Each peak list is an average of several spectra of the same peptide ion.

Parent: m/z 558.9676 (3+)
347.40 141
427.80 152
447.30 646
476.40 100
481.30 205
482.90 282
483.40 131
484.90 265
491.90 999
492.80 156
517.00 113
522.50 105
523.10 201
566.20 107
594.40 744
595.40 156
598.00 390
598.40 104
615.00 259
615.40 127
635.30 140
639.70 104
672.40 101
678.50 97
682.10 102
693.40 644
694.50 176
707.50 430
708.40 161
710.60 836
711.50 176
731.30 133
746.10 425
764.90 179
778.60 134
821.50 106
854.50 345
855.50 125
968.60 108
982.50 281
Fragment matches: {"427.80": "y8++", "447.30": "y5", "481.30": "b5", "482.90": "y9-H2O++", "484.90": "b9++", "491.90": "y9++", "594.40": "b6", "595.40": "b6 isotope", "598.00": "y11++", "615.00": "b11++", "693.40": "b7", "694.50": "b7 isotope", "707.50": "y7", "708.40": "y7 isotope", "710.60": "y13++", "746.10": "y14++", "764.90": "b15++", "821.50": "b8", "854.50": "y8", "855.50": "y8 isotope", "968.60": "b9", "982.50": "y9"}
Ranked matches:
1. LAAPQLVQM[+15.9949]FIGDGAK	high, 99%
Chemical formula: C75H123N19O22S
Intensity explained: 78%
Protein's organism: Schizosaccharomyces pombe
Order not fixed by the main ion series: L1-A2, P4-Q5, F10-I11, G12-A15

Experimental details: This one is from Schizosaccharomyces pombe. Fragmentation type: CID. Low-resolution MS/MS; allow 0.5 m/z on fragment masses.